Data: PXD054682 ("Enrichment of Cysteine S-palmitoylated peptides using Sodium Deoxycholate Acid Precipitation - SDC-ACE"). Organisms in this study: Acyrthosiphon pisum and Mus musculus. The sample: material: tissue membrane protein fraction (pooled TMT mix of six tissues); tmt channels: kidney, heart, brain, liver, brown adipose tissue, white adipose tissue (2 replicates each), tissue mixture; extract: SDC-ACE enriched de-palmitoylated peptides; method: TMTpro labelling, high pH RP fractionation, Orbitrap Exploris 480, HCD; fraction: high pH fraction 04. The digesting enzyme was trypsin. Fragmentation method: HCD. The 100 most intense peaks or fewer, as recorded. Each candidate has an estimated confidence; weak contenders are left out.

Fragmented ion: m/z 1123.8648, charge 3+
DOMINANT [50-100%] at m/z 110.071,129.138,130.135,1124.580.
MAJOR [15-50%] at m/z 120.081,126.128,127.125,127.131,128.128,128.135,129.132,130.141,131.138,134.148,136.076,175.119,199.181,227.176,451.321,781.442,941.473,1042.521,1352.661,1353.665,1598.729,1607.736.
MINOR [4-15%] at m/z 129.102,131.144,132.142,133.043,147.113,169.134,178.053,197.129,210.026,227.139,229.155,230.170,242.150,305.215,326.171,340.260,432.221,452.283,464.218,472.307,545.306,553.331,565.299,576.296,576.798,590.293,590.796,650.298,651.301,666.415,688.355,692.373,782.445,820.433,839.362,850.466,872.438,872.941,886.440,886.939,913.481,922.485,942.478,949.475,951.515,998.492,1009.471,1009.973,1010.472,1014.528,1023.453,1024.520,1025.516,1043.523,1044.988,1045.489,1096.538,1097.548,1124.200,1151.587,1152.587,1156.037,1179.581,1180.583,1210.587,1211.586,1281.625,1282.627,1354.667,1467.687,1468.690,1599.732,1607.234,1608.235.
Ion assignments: 175.12 y1 +R, 432.22 y3 +QE, 545.31 y4 +L, 692.37 y5 +F, 820.43 y6 +Q, 949.48 y7 +E, 1096.54 y8 +F, 1210.59 y9 +N, 1281.63 y10 +A, 1352.66 y11 +A, 1467.69 y12 +D, 1598.73 y13 +M, 452.28 b1 +(tmtpro)-F, 553.33 b2 +T, 666.42 b3 +L, 781.44 b4 +D, 941.47 b5 +C(cam), 1042.52 b6 +T, 1179.58 b7 +H, 590.29 b7^2, 688.36 b9^2 +PV, 886.44 b13^2, 1009.47 b15^2 +MD, 1044.99 b16^2 +A, 1156.04 y20-NH3^2, 1024.52 b6-H2O, 913.48 a5, 1014.53 a6, 1151.59 a7, 169.13 int PV-CO, 197.13 int PV, 242.15 int LQ, 326.17 int PVE, 110.07 immonium H, 120.08 immonium F, 133.04 immonium C(cam), 305.22 cleaved tag, 126.13 reporter ion, 127.13 reporter ion, 127.13 reporter ion, 128.13 reporter ion, 128.14 reporter ion, 129.13 reporter ion, 129.14 reporter ion, 130.14 reporter ion, 130.14 reporter ion, 131.14 reporter ion, 131.14 reporter ion, 132.14 reporter ion, 134.15 reporter ion, 590.80 b7^2 13C, 782.45 b4 13C, 886.94 b13^2 13C, 942.48 b5 13C, 1009.97 b15^2 13C, 1010.47 b15^2 13C2, 1025.52 b6-H2O 13C, 1043.52 b6 13C, 1045.49 b16^2 13C, 1097.55 y8 13C, 1152.59 a7 13C, 1180.58 b7 13C, 1211.59 y9 13C, 1282.63 y10 13C, 1353.67 y11 13C, 1354.67 y11 13C2, 1468.69 y12 13C, 1599.73 y13 13C
Top candidate: (tmtpro)-FTLDC(cam)THPVED(-h2o)GIMDAANFEQFLQER, probability 0.85
Theoretical neutral mass: 3368.5767 Da
Error: -1.2 ppm
Share of listed intensity explained: 75%
Bonds covered: 20 of 25
Organism: Mus musculus
Measured neutral mass: 3368.573 Da